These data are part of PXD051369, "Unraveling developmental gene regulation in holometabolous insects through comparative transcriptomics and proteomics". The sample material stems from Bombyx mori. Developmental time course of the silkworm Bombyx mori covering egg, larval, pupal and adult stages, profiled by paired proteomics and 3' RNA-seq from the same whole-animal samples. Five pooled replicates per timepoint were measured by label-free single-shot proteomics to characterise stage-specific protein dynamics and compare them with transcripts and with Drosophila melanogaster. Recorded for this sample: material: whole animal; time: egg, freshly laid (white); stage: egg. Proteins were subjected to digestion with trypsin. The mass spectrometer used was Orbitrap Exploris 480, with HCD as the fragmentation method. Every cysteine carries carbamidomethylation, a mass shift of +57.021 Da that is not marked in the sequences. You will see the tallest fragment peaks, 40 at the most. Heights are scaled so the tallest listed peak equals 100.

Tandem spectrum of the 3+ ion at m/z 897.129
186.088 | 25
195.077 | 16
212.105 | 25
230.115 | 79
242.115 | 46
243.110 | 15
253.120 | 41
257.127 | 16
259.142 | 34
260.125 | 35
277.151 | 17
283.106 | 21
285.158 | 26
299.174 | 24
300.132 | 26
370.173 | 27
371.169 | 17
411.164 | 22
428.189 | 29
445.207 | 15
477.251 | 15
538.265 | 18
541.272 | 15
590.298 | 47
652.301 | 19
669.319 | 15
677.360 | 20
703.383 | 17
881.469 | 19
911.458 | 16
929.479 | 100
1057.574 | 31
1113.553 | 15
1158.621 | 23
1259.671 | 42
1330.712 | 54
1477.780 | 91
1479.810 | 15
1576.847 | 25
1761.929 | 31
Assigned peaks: {"186.088": "int QG", "212.105": "int TQ-18", "230.115": "int TQ", "242.115": "b3-18", "243.110": "int NQ", "253.120": "y2", "257.127": "int QQ", "260.125": "b3", "285.158": "int NAV", "299.174": "int INA", "300.132": "int QGN", "370.173": "b4-18", "371.169": "int NQQ", "428.189": "int QGNQ", "445.207": "b5", "477.251": "int PEIH", "590.298": "y5", "703.383": "y6", "881.469": "y16(2+)", "929.479": "y8", "1057.574": "y9", "1158.621": "y10", "1259.671": "y11", "1330.712": "y12", "1477.780": "y13", "1576.847": "y14", "1761.929": "y16"}
Best match: SATQGNQQINAVFATTKPEIHSLSF
Posterior probability: 99%
Formula: C118H185N33O39
Intensity explained: 80%
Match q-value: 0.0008
Measured neutral mass: 2688.365 Da
Peptide ends: one end was not made by the enzyme
Order not fixed by the main ion series: S1-T3, Q4-G5, N6-I9, N10-A11, P18-E19, H21-L23, S24-F25